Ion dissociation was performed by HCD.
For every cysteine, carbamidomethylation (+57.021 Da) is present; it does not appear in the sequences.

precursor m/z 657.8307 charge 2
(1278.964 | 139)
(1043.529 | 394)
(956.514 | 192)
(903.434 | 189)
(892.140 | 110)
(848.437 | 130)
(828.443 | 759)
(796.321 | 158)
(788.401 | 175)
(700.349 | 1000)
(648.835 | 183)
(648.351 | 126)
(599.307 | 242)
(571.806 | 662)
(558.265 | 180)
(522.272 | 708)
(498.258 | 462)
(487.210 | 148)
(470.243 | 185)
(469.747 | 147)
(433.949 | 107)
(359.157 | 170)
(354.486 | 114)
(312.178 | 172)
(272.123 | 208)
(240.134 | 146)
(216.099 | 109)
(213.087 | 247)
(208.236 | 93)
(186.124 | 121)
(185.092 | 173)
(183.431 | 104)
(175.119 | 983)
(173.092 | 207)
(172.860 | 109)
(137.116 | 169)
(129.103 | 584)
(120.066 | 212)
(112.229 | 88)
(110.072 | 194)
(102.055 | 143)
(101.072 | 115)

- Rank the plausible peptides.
    GDVSQKTTWHR, probability 0.99

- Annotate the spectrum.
  175.119 y1, 312.178 y2, 498.258 y3, 599.307 y4, 700.349 y5, 828.443 y6, 956.514 y7, 1043.529 y8, 522.272 y8(2+), 571.806 y9(2+), 272.123 b3, 359.157 b4, 487.210 b5, 469.747 y7-H2O(2+), 470.243 y7-NH3(2+), 648.835 parent-H2O(2+), 216.099 SQ internal, 101.072 immonium Q, 110.072 immonium H

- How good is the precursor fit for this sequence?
  The mass error is -0.6 ppm, as the calculated m/z is 657.8311.

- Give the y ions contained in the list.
  y1, y2, y3, y4, y5, y6, y7, y8 and y9.

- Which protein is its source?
  Single-stranded DNA-binding protein, mitochondrial (SSBP1, Q04837), residues 76 to 86.